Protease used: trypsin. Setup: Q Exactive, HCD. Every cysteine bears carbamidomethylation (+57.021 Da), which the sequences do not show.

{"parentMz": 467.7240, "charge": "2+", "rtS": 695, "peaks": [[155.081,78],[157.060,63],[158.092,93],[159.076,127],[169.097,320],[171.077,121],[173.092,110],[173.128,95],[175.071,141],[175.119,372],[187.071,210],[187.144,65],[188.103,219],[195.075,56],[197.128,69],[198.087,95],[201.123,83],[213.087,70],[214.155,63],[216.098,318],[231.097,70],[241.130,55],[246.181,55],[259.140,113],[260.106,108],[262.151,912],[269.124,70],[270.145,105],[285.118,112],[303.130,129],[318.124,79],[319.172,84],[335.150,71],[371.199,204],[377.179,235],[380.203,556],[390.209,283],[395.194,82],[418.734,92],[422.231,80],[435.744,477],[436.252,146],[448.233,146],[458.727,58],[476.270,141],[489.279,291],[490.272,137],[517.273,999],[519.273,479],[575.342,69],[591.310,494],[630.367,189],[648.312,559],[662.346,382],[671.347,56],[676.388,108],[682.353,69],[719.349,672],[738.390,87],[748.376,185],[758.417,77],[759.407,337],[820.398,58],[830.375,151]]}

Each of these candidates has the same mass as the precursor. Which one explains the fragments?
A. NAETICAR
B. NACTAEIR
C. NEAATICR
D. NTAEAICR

Answer: D (NTAEAICR).

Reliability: 0.99
Ions assigned: y1-NH3 = 158.092, y1 = 175.119, a2 = 188.103, b2-H2O = 198.087, b2 = 216.098, a3 = 259.140, b3-H2O = 269.124, y2-NH3 = 318.124, y2 = 335.150, y3 = 448.233, y4 = 519.273, y5 = 648.312, y6 = 719.349, y7 = 820.398